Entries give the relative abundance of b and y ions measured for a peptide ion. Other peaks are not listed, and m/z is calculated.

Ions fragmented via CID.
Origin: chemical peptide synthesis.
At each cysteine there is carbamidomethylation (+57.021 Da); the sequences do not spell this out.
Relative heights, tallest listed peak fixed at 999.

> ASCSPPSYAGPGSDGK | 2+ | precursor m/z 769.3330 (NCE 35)
319.107 40 b3
406.193 100 y4
503.192 30 b5
518.241 20 y11++
560.267 120 y6
566.767 619 y12++
600.245 20 b6
610.283 50 y13++
617.289 340 y7
687.277 60 b7
688.326 230 y8
690.298 250 y14++
733.814 70 y15++
850.340 120 b8
851.389 140 y9
921.377 210 b9
938.421 40 y10
978.399 90 b10
1035.474 210 y11
1075.451 10 b11
1132.527 999 y12
1219.559 230 y13
1334.532 60 b14
1391.553 10 b15

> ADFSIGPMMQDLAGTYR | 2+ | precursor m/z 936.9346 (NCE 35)
338.182 30 y2
421.172 30 b4
439.230 20 y3
496.251 150 y4
534.256 80 b5
567.289 100 y5
591.277 60 b6
641.800 40 y11++
670.310 90 y12++
680.373 40 y6
726.852 170 y13++
770.368 110 y14++
795.400 80 y7
819.371 30 b8
843.903 120 y15++
923.458 130 y8
950.411 20 b9
1054.499 80 y9
1078.470 40 b10
1185.539 10 y10
1193.497 30 b11
1282.592 470 y11
1306.581 40 b12
1339.613 999 y12
1377.618 100 b13
1434.639 20 b14
1452.697 60 y13
1535.687 30 b15
1698.750 20 b16

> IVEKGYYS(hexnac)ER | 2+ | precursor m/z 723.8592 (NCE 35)
213.160 90 b2
304.162 20 y2
342.202 140 b3
470.297 100 b4
527.319 50 b5
553.262 390 y7++
594.273 90 y3
617.783 170 y8++
636.803 40 b9++
667.317 100 y9++
690.382 110 b6
757.336 270 y4
853.445 60 b7
920.400 180 y5
977.421 999 y6
1105.516 100 y7
1234.559 130 y8

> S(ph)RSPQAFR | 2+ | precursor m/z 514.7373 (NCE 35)
175.119 130 y1
261.145 20 y4++
322.187 80 y2
324.107 110 b2
393.224 100 y3
411.139 110 b3
427.681 20 b7++
431.238 999 y7++
618.336 230 y5
636.250 50 b5
705.368 380 y6
707.287 70 b6
854.356 80 b7

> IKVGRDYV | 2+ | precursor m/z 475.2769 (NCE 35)
242.186 180 b2
281.150 70 y2
341.255 80 b3
416.737 220 b7++
418.735 290 y7++
609.299 240 y5
669.404 90 b6
708.367 999 y6
832.468 20 b7
836.462 20 y7

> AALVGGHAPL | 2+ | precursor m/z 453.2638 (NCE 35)
143.081 20 b2
229.155 100 y2
256.166 360 b3
300.192 30 y3
325.685 30 y7++
355.234 400 b4
382.227 619 y8++
387.716 110 b9++
412.255 80 b5
417.745 30 y9++
437.251 10 y4
494.272 140 y5
551.294 999 y6
606.336 30 b7
650.362 460 y7
677.373 150 b8
763.446 130 y8

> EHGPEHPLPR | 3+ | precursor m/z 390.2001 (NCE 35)
211.095 35 b4++
241.658 458 y4++
267.109 59 b2
272.172 129 y2
310.187 59 y5++
344.146 71 b6++
374.709 12 y6++
421.183 35 b4
423.235 294 y7++
451.746 999 y8++
482.309 470 y4
619.367 12 y5
687.284 35 b6

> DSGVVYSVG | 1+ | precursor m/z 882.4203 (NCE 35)
359.156 11 b4
425.203 32 y4
458.225 53 b5
524.271 32 y5
621.288 223 b6
680.361 21 y7
708.320 202 b7
807.388 999 b8